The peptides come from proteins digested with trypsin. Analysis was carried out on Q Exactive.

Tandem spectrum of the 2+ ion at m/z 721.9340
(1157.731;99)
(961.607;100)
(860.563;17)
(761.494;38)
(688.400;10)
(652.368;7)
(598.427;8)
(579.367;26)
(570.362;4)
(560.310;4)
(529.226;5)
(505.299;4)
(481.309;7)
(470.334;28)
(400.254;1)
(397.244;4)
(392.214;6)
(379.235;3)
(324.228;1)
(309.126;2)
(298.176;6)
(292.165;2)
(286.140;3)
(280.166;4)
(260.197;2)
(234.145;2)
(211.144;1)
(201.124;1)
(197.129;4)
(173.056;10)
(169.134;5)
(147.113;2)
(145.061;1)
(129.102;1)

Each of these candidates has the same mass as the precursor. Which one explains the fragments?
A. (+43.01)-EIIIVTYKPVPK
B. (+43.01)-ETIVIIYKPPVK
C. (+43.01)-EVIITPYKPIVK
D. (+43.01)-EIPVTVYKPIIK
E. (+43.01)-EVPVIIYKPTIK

Selected: D, (+43.01)-EIPVTVYKPIIK. The b and y ion matches total 5 for A, 2 for B, 2 for C, 12 for D and 3 for E.

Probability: 90%
Marked peaks: y1-18 = 129.102; a1 = 145.061; y1 = 147.113; int(PV-28) = 169.134; b1 = 173.056; int(PV) = 197.129; int(VT) = 201.124; int(IP) = 211.144; y2 = 260.197; int(PVT-18) = 280.166; b2 = 286.140; int(YK) = 292.165; int(PVT) = 298.176; int(PII) = 324.228; int(PVTV) = 397.244; y4 = 470.334; y8^2 = 481.309; int(PVTVY) = 560.310; y10-18^2 = 570.362; y10^2 = 579.367; y5 = 598.427; int(PVTVYK) = 688.400; y6 = 761.494; y7 = 860.563; y8 = 961.607; y10 = 1157.731